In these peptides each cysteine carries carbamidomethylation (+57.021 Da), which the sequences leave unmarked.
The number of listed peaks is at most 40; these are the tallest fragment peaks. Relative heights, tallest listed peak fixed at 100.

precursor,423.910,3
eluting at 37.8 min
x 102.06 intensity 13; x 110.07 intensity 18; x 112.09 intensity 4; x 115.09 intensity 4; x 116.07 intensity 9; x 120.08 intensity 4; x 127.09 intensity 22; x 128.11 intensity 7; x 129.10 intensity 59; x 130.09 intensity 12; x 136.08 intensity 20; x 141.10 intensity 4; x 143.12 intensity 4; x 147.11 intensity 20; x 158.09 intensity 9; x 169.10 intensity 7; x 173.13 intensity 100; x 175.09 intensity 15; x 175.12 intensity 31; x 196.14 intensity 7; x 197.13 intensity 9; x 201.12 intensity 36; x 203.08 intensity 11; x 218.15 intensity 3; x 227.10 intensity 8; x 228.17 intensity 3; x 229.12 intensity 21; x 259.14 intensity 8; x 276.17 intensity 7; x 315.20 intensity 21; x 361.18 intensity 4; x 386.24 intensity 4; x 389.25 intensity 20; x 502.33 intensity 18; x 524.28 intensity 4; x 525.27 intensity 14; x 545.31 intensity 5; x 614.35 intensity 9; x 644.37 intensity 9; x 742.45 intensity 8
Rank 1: QIKGDPELLTR, probability 0.90
Intensity explained: 23%
Backbone bonds with an ion: 4 of 10
Precursor neutral mass: 1268.708 Da
Peak labels: 175.12 [y1] | 276.17 [y2] | 389.25 [y3] | 502.33 [y4] | 158.09 [y1-NH3] | 259.14 [y2-NH3] | 614.35 [y5-NH3] | 524.28 [b5-H2O] | 525.27 [b5-NH3] | 102.06 [E immonium] | 112.09 [R-NH3 immonium]

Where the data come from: The material is from Microbacterium sp. LEw-1055. Experimental condition: strain: Viu22. Proteolytic enzyme: trypsin. Note that the instrument was Q Exactive HF.